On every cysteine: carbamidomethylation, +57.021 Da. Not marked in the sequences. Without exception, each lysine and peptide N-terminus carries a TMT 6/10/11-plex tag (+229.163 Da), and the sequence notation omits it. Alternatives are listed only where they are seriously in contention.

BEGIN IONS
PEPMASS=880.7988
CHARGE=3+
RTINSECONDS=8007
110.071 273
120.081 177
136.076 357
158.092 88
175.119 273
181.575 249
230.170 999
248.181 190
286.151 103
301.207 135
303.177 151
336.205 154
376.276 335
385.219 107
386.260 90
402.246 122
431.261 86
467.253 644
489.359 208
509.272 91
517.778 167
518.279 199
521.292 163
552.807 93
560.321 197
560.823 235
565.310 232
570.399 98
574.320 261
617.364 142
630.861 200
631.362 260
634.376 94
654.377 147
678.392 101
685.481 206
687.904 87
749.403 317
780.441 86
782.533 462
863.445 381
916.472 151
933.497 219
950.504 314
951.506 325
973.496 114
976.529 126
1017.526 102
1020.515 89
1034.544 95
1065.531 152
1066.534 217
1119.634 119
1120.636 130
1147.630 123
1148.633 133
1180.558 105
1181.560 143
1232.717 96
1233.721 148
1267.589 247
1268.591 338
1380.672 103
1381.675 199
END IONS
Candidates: {"GLRDFDTLLLSDDGNTLYVGAR": "very strong"}
Modified residues: only the fixed ones; Chemical formula: C113[13C]4H187N30[15N]O38; Calculated mass: 2639.3758 Da; Precursor error: -0.5 ppm; Matched intensity: 60%; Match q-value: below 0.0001; Species: Mus musculus
Identified fragments:
230.17,cleaved tag
467.25,b6^2
136.08,immonium Y
1268.59,y12 isotope
951.51,y9 isotope
950.50,y9
175.12,y1
574.32,b8^2
631.36,b9^2 isotope
1267.59,y12
565.31,y5
933.50,b6
630.86,b9^2
518.28,b7^2 isotope
120.08,immonium F
517.78,b7^2
336.21,b4^2
1065.53,y10
303.18,y3
916.47,b6-NH3
654.38,b4-NH3
1181.56,y11 isotope
1148.63,b8 isotope
1120.64,a8 isotope
1147.63,b8
402.25,y4
1119.63,a8
973.50,b16-NH3^2
385.22,y4-NH3
1180.56,y11
286.15,y3-NH3
1380.67,y13
1017.53,b7-NH3
678.39,y6
1034.54,b7
158.09,y1-NH3
Apparently also in the isolation window: AYGLDNIPEDLRDPFYIDQYEQEHIKPPVIK (5+, m/z 881.48): y1 376.28, y2 489.36, b3 521.29, b4 634.38, y4 685.48, b5 749.40, y5 782.53, b6 863.45, b7 976.53

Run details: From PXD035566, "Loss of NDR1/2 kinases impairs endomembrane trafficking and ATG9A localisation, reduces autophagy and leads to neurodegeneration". Sample organism: Mus musculus. Conditions of this sample: strain: C57BL/6J background; material: hippocampus; time: postnatal day 20; extract: total proteome (phospho-enrichment flow-through), high-pH reversed-phase fraction; tmt mix: 5 control and 5 Ndr1/2 double knockout hippocampi; fraction: high-pH fraction 4. The enzyme used for digestion was trypsin. Peptides were fragmented with HCD and the spectra were recorded on Orbitrap Eclipse.